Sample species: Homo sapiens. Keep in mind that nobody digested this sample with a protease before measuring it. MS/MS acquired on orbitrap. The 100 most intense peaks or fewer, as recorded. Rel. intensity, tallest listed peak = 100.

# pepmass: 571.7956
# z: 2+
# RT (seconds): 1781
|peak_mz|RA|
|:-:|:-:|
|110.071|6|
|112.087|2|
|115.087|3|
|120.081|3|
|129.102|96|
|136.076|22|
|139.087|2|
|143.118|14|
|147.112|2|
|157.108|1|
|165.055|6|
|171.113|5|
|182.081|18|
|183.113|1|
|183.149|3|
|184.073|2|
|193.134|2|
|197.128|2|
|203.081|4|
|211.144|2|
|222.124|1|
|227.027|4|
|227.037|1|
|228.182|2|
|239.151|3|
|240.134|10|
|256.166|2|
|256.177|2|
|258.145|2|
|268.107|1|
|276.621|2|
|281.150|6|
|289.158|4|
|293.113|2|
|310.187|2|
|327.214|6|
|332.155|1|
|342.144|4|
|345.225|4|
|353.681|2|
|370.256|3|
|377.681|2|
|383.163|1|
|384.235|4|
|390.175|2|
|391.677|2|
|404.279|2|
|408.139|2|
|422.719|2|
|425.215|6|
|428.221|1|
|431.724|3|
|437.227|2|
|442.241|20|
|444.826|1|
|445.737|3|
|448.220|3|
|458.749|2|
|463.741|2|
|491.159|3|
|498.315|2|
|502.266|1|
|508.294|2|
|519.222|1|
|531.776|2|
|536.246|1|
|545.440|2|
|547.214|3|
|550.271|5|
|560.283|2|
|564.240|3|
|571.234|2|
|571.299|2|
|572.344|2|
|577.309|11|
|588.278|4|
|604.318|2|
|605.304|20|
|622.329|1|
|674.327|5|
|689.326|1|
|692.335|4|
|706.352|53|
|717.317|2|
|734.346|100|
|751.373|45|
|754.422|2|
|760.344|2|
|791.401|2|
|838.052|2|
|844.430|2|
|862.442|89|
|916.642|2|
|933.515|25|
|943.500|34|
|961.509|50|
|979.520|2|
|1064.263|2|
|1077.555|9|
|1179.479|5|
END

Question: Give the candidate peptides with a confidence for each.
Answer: AVRDYEKVY (99%)

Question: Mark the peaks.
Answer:
112.09 Imm-R-NH3
136.08 Imm-Y
143.12 a2
171.11 b2
182.08 y1
228.18 internal VR-CO
240.13 internal EK-H2O
256.18 internal VR
258.15 internal EK
281.15 y2
293.11 internal YE
310.19 b3-NH3
327.21 b3
408.14 internal DYE
422.72 b7-H2O²⁺
425.22 b4-NH3
431.72 b7²⁺
442.24 b4
564.24 internal RDYE
577.31 a5
588.28 b5-NH3
605.30 b5
706.35 a6
717.32 b6-NH3
734.35 b6
844.43 b7-H2O
862.44 b7
933.52 a8
943.50 b8-H2O
961.51 b8

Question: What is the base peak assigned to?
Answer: The signal at m/z 734.346 is annotated b6: the first 6 residues (AVRDYE), charge 1+.

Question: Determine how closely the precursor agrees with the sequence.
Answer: The calculated value is m/z 571.7957, and the resulting error is -0.1 ppm.

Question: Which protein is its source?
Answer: DnaJ homolog subfamily C member 7 (DNAJC7, Q99615), residues 347 to 355.

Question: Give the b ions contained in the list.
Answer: b2, b3, b4, b5, b6, b7 and b8.